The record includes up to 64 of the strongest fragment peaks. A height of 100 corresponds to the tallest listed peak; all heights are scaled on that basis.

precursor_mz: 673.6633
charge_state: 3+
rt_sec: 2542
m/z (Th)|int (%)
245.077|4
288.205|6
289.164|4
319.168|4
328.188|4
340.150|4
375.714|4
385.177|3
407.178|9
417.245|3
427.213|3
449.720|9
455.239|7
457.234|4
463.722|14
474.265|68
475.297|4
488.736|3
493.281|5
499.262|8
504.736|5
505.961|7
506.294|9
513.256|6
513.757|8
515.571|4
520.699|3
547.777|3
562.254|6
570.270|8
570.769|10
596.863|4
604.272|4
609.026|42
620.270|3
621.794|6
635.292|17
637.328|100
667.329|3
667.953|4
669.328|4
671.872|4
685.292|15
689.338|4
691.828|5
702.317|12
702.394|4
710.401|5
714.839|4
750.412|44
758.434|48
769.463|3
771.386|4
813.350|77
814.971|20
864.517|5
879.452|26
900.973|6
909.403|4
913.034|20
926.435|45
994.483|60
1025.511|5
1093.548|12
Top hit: GHFLDDQLVDELYGEIR
Match confidence: near certain, 99%
Modified residues: none
Precursor mass error: -3.2 ppm
Matched intensity: 68%
Bond coverage: 12 of 16
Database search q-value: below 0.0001
Source protein: 2OG-Fe(II) oxygenase superfamily protein (BB050_03755, A0AAC9D552)
Residues the ladder does not order: G1-L4, I16-R17
Peak identities:
245.077 internal DE
288.205 y2
319.168 y5^2+
328.188 internal LVD
375.714 y6^2+
407.178 b7^2+
417.245 y3
455.239 b4
457.234 y4-NH3
463.722 b8^2+
474.265 y4
488.736 y8-H2O^2+
504.736 b9-NH3^2+
513.256 b9^2+
513.757 b9^2+ 13C
562.254 b10-NH3^2+
570.270 b5
570.769 b10^2+
635.292 b11^2+
637.328 y5
685.292 b6
691.828 b12^2+
750.412 y6
813.350 b7
879.452 y7
909.403 b8-NH3
926.435 b8
994.483 y8
1025.511 b9
1093.548 y9

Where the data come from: Sample: Flavobacterium sp. F52. The sample: material: whole cells; medium: minimal A medium with glucose. Proteins were cut into peptides with trypsin. Instrument used: Orbitrap Fusion.